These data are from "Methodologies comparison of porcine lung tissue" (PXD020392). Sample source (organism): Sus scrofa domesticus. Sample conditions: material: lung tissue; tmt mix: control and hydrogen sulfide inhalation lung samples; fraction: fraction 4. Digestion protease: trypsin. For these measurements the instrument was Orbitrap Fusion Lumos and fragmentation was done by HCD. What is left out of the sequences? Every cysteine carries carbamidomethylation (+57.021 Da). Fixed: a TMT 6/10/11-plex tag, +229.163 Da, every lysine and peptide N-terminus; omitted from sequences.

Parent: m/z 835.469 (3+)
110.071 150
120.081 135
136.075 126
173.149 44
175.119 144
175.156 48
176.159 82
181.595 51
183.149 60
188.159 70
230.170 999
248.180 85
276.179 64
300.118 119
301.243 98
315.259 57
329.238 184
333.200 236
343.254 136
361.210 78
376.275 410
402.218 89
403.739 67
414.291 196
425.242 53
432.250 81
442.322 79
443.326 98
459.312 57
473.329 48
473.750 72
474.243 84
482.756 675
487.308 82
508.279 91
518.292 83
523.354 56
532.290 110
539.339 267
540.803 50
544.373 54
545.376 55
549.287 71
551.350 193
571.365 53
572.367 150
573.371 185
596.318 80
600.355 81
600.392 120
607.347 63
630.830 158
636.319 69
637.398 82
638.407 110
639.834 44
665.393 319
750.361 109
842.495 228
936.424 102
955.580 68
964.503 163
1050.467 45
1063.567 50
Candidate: LAHNPSDVQSLSALGFVYK
Estimated probability: 0.99
PTMs: only the fixed ones | Molecular formula: C109[13C]8H184N26[15N]2O32 | Theoretical neutral mass: 2503.3841 Da | Matched intensity: 65% | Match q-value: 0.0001 | Precursor neutral mass: 2503.385 Da
Interpreted peaks: tag ion 230.170 | b7^2 482.756 | y1 376.275 | b4 665.393 | y2 539.339 | b4^2 333.200 | y5 842.495 | b2 414.291 | b3 551.350 | b7 964.503 | b10-H2O^2 630.830 | H immonium 110.071 | b1 343.254 | F immonium 120.081 | Y immonium 136.075 | int PSD 300.118 | b8^2 532.290 | y3 638.407 | b7-NH3^2 474.243 | a4 637.398 | b9^2 596.318 | b7-H2O^2 473.750 | y6 955.580 | b3^2 276.179 | a1 315.259 | a3 523.354 | b6^2 425.242 | b8 1063.567 | b10^2 639.834